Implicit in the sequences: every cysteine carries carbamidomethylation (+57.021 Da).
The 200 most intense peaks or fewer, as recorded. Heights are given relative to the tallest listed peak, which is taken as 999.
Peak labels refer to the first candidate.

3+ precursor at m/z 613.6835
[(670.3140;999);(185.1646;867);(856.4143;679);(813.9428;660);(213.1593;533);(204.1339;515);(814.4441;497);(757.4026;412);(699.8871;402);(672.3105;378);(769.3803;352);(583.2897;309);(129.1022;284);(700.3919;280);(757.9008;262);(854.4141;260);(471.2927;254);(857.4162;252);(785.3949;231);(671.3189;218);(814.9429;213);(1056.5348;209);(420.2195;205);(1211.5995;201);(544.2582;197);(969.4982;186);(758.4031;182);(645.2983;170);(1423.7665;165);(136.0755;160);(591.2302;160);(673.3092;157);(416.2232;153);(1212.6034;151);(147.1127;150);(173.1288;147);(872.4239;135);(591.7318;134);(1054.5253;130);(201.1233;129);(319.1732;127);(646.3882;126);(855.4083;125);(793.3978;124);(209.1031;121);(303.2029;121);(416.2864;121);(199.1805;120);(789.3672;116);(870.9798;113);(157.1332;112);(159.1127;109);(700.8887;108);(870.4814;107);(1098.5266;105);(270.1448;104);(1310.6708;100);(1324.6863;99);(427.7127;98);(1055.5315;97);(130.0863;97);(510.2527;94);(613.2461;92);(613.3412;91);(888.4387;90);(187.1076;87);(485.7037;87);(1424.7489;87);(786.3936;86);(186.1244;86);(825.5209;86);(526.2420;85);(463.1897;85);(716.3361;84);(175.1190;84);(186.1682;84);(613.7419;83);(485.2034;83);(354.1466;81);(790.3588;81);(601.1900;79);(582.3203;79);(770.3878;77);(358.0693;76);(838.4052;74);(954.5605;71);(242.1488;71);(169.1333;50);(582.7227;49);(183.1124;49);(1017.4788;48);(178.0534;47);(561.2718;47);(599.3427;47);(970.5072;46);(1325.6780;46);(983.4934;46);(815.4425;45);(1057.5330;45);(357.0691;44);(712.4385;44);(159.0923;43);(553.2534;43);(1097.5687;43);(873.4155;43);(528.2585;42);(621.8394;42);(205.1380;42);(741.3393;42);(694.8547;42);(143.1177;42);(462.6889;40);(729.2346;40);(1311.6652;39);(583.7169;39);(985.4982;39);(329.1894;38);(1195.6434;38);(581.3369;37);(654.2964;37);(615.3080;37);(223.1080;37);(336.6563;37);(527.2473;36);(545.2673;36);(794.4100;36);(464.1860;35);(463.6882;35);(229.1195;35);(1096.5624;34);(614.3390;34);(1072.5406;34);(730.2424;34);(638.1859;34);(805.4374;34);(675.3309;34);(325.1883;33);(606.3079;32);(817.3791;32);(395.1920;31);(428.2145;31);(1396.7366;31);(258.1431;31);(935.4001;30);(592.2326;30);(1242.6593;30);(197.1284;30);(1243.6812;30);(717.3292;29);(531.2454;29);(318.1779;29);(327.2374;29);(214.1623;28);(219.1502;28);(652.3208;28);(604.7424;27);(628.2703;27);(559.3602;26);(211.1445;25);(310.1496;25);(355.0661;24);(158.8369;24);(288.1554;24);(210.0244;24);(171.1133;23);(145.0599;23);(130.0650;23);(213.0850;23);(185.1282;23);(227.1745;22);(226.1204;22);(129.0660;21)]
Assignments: -
Candidates, best first: no reliable match

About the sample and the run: Derived from Homo sapiens. Recorded for this sample: material: depleted plasma; treatment: adalimumab; clinical group: axial spondyloarthritis, responder. The peptides come from proteins digested with trypsin. Measurements were performed with Q Exactive HF as the instrument.